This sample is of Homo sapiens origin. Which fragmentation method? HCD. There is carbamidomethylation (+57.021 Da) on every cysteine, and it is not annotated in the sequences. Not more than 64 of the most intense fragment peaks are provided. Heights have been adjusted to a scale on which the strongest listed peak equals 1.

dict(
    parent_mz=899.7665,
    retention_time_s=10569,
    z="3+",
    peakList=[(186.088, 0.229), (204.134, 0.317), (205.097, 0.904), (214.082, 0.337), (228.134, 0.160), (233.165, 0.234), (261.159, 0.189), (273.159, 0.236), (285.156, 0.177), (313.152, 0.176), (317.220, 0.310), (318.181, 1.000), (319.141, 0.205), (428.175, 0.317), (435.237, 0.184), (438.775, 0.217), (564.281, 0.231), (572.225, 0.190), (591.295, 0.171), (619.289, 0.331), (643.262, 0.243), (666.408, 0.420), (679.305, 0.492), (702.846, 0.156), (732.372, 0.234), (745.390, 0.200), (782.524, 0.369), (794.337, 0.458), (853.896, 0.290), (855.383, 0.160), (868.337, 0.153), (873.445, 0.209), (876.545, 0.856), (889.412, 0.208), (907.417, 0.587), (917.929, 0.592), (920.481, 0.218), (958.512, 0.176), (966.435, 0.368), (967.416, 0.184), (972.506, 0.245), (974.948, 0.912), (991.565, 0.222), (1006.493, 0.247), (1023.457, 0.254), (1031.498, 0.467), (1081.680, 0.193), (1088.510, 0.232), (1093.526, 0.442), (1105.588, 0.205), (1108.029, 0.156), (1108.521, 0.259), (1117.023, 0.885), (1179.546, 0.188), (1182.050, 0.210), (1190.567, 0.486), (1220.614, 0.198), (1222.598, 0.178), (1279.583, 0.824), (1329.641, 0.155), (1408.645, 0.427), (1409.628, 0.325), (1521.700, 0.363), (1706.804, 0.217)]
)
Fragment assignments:
186.088	internal GQ
205.097	b2
228.134	internal NI
233.165	internal FL-CO
261.159	internal FL
285.156	internal GNI
318.181	b3
319.141	internal FGN
435.237	y3
564.281	y4
619.289	b6-NH3
679.305	y5
732.372	b7-NH3
794.337	y6
853.896	y15^2+
889.412	y16^2+
907.417	y7
917.929	y17^2+
920.481	b9
966.435	y18-NH3^2+
974.948	y18^2+
1006.493	y8
1031.498	y19^2+
1088.510	y20^2+
1093.526	y9
1108.029	y21-H2O^2+
1108.521	y21-NH3^2+
1117.023	y21^2+
1182.050	y22-NH3^2+
1190.567	y22^2+
1279.583	y11
1408.645	y12
1521.700	y13
1706.804	y15
Candidates, best first:
  GFLFGNINGAGQLEGESVLDDECKK: 0.99
PTMs: only the fixed ones
Chemical formula: C116H181N31O41S
Calculated mass: 2696.2752 Da
Mass error: +0.9 ppm
Intensity explained: 64%
Bond coverage: 19 of 24
Observed mass: 2696.278 Da